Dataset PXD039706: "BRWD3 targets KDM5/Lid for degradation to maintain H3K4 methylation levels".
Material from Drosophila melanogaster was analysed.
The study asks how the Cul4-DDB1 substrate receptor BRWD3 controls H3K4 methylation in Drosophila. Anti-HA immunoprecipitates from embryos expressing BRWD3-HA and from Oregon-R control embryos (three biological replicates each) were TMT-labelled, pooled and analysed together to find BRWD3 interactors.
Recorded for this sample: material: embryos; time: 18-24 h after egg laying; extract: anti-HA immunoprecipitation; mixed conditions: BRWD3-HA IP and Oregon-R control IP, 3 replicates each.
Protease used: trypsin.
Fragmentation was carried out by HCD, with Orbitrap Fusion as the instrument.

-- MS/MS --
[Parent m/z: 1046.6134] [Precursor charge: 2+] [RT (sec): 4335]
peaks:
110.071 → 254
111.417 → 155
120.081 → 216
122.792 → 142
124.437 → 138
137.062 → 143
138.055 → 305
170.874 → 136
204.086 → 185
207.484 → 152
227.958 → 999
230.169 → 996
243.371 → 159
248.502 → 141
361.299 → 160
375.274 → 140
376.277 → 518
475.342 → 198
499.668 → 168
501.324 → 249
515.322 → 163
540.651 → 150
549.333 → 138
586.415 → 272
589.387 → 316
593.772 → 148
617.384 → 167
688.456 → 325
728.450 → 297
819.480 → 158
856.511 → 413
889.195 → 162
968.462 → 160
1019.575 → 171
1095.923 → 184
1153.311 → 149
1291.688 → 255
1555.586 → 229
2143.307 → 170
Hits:
1. (tmt)-LGTINQYAGGSIVNVK(tmt) [0.99]
Elemental formula: C88[13C]8H160N22[15N]2O27; Precursor mass error: +1.4 ppm; Explained intensity: 39%; Protein: trypsin (Dmel\CG9673, Q9VXC7); Residues: 88-103; Protein's organism: Drosophila melanogaster; Measured neutral mass: 2091.212 Da; Order not shown by the fragments: L1-T3, I4-N5, A8-S11
What each peak is:
230.169	cleaved tag
376.277	y1
475.342	y2
501.324	b3
589.387	y3
688.456	y4
728.450	b5
856.511	b6
1019.575	b7
1291.688	b11